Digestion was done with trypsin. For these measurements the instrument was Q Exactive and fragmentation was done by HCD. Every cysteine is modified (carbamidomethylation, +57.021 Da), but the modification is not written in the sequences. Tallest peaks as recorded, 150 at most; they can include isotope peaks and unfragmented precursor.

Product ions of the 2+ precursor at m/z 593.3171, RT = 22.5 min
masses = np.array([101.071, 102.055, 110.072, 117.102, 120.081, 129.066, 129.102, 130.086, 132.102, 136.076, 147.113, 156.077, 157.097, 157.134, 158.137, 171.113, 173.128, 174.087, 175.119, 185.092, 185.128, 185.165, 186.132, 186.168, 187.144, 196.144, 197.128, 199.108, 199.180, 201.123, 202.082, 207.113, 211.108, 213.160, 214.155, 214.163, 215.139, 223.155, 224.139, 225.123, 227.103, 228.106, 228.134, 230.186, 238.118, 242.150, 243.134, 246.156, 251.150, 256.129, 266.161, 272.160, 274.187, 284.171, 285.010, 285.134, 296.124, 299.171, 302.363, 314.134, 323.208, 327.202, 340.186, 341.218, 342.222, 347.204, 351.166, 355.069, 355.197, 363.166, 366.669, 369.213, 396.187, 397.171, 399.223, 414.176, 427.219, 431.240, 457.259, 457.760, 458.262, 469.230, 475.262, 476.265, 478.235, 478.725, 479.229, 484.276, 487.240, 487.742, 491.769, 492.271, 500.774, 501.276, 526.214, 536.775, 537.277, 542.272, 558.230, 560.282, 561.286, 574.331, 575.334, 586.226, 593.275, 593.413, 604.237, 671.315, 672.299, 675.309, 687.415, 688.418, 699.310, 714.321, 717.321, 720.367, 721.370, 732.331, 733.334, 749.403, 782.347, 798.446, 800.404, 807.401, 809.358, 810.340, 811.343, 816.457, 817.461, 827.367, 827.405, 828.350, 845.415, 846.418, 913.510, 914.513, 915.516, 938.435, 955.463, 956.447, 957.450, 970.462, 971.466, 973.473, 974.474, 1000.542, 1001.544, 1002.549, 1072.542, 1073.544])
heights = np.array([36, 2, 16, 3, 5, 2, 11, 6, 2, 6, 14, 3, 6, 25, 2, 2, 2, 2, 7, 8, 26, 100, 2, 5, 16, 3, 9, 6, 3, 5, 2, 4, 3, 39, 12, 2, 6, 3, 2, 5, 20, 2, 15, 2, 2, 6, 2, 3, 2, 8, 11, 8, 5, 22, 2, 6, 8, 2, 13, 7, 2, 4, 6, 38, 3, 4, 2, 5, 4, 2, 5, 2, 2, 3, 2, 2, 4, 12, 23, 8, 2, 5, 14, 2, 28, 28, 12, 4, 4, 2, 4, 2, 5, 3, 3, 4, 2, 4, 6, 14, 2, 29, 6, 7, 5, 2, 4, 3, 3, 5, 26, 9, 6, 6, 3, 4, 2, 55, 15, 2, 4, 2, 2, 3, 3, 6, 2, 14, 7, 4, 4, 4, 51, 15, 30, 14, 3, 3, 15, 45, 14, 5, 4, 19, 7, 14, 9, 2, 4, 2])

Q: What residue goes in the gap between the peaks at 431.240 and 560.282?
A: Gap of 129.042 observed, consistent with residue mass 129.043 for glutamate (E).

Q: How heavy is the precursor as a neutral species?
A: 1184.620 Da; that is (m/z − 1.00728) times 2.

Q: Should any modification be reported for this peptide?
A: The answer is no.

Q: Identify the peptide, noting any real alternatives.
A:
- LVQLGDEFHK (confidence 0.99)

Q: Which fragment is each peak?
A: 185.165 [a2], 732.331 [y6], 845.415 [y7], 956.447 [y8-NH3], 213.160 [b2], 341.218 [b3], 101.071 [immonium Q], 478.725 [y8-NH3²⁺], 478.235 [y8-H2O²⁺], 284.171 [y2], 973.473 [y8], 110.072 [immonium H], 955.463 [y8-H2O], 733.334 [y6 M+1], 846.418 [y7 M+1], 228.134 [internal VQ], 560.282 [y4], 147.113 [y1], 957.450 [y8-NH3 M+1], 479.229 [y8-NH3²⁺ M+1], 431.240 [y3], 214.155 [internal QL-CO], 129.102 [y1-H2O], 266.161 [y2-H2O], 974.474 [y8 M+1], 714.321 [y6-H2O], 242.150 [internal QL], 130.086 [y1-NH3], 285.134 [internal FH], 675.309 [y5], 186.168 [a2 M+1], 120.081 [immonium F], 366.669 [y6²⁺], 536.775 [y9²⁺], 487.240 [y8²⁺], 1072.542 [y9], 827.405 [y7-H2O], 542.272 [y4-H2O], 342.222 [b3 M+1], 102.055 [immonium E], 561.286 [y4 M+1], 323.208 [b3-H2O], 537.277 [y9²⁺ M+1], 487.742 [y8²⁺ M+1], 414.176 [internal EFH], 171.113 [internal LG], 1073.544 [y9 M+1], 299.171 [internal QLG], 214.163 [b2 M+1]

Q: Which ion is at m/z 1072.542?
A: The peak at m/z 1072.542 comes from y9, that is, the last 9 residues (VQLGDEFHK), charge 1+.

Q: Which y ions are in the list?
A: y1, y2, y3, y4, y5, y6, y7, y8 and y9.